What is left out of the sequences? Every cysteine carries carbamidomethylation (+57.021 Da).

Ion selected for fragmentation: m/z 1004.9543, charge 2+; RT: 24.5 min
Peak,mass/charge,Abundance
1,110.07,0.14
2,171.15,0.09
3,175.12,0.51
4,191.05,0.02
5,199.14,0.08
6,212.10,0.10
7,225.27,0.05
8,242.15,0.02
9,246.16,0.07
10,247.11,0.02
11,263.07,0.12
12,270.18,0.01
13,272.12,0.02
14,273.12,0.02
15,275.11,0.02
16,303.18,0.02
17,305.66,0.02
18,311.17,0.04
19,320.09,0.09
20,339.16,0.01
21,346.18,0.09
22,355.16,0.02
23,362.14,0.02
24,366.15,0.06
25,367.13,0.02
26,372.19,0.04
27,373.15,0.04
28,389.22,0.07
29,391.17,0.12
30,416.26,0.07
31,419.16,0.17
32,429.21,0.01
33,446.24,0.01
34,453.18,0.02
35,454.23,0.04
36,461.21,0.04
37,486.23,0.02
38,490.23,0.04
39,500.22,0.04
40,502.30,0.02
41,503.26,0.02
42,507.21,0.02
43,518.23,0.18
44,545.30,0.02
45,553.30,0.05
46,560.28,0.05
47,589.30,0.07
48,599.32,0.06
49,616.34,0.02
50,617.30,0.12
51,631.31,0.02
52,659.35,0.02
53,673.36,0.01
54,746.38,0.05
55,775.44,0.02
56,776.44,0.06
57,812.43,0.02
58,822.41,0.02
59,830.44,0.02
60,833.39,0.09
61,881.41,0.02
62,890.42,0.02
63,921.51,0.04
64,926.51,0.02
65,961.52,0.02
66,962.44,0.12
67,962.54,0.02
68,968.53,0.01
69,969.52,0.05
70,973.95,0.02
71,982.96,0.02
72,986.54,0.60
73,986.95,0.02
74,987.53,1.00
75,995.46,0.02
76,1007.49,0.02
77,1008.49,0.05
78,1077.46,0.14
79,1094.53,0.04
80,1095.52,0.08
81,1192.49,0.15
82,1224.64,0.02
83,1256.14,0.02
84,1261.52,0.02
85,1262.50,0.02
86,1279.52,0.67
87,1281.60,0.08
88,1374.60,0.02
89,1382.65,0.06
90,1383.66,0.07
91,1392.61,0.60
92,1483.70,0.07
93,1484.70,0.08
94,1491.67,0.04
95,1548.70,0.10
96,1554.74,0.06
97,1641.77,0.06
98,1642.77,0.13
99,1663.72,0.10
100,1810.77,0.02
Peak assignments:
171.15 a2
175.12 y1
199.14 b2
242.15 int LQ
247.11 int VM(ox)
263.07 int M(ox)D
270.18 int GVI
272.12 int DGV
303.18 y2
320.09 int M(ox)DG
346.18 b3
362.14 int VM(ox)D
416.26 y3
419.16 int VM(ox)DG
454.23 b5-64
461.21 b4
490.23 a5
500.22 b5-18
518.23 b5
545.30 y4
553.30 b6-64
589.30 a6
617.30 b6
673.36 y5
833.39 y6
962.44 y7
1077.46 y8
1192.49 y9
1261.52 y10-18
1262.50 y10-17
1279.52 y10
1374.60 y11-18
1392.61 y11
1491.67 y12
1548.70 y13
1663.72 y14
1810.77 y15
Candidates:
1. VVM(ox)DGVISDDECQELQR 99%
Modified residues: oxidation on M3; Chemical formula: C80H133N23O33S2; Calculated mass: 2007.8878 Da; Bond coverage: 15 of 16; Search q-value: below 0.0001; Precursor neutral mass: 2007.894 Da; Order taken from the database: none

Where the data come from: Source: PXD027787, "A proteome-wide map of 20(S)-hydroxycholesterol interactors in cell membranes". Organism(s): Mus musculus. The sample: strain: NIH3T3; material: cell lysate; extract: biotinylated 20(S)-hydroxycholesterol probe pulldown. The protease here was trypsin. Precursor fragmentation: HCD.